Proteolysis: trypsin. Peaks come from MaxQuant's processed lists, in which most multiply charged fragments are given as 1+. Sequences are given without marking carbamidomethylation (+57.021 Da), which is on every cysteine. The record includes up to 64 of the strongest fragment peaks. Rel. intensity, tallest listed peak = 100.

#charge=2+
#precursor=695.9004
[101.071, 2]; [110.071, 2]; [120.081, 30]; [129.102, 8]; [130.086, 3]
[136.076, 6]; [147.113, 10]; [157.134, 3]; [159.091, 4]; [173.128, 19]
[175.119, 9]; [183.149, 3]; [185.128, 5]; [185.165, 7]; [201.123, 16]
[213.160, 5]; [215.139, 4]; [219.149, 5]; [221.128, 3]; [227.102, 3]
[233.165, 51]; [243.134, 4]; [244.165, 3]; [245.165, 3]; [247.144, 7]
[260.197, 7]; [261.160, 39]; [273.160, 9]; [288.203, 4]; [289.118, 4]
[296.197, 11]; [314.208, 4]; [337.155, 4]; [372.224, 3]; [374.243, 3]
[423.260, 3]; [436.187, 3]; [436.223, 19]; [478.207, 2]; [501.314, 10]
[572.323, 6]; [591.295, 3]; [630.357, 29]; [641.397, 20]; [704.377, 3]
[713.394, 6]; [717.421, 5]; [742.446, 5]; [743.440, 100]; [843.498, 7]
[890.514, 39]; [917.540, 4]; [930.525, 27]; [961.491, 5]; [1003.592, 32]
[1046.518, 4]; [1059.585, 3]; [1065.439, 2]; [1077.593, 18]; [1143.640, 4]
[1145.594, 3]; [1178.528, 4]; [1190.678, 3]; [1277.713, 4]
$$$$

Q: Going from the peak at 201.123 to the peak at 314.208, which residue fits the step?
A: The interval measures 113.085 and matches leucine or isoleucine (L/I), residue mass 113.084.

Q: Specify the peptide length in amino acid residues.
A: The peptide has 13 residues.

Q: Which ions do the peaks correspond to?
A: 120.081 -> immonium F, 129.102 -> y1-H2O, 130.086 -> y1-NH3, 147.113 -> y1, 173.128 -> a2, 201.123 -> b2, 260.197 -> y2, 296.197 -> b3-H2O, 314.208 -> b3, 630.357 -> y12-H2O 2+, 641.397 -> y6, 742.446 -> y7, 843.498 -> y8, 930.525 -> y9, 1059.585 -> y10-H2O, 1077.593 -> y10, 1190.678 -> y11, 1277.713 -> y12

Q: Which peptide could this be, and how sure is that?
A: ISLFSTTPGNLIK, 99%